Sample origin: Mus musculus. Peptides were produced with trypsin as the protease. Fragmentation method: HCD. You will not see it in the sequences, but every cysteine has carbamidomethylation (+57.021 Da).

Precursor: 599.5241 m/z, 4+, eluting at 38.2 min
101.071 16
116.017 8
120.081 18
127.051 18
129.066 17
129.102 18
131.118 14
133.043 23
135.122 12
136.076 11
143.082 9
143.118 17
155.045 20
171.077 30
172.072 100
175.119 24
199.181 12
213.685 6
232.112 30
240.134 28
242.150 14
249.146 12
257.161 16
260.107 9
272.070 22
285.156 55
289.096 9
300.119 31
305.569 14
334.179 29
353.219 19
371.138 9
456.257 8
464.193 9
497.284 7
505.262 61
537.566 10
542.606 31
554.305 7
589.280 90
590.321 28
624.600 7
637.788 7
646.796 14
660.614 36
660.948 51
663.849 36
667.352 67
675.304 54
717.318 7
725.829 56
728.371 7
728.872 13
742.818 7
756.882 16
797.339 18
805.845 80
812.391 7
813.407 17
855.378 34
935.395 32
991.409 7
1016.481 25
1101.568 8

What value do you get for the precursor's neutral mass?
It comes to 2394.067 Da, via (m/z − 1.00728) × 4.

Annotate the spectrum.
ion	m/z
Imm-Q	101.071
Imm-C(cam)	133.043
b2-NH3	155.045
b2	172.072
y1	175.119
int(CV-CO)	232.112
int(LQ)	242.150
a3	257.161
int(CV)	260.107
b3	285.156
int(QC)	289.096
y3	464.193
y13+++	537.566
y9++	589.280
y10-H2O++	637.788
y10++	646.796
y11++	675.304
y12-NH3++	717.318
y12++	725.829
y13-NH3++	797.339
y13++	805.845
y14++	855.378
y15++	935.395

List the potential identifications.
GNLLQCVCTGN[Deamidated]GRGEWKCER 0.98

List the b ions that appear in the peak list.
b2 and b3.

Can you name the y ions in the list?
y1, y3, y9, y10, y11, y12, y13, y14 and y15.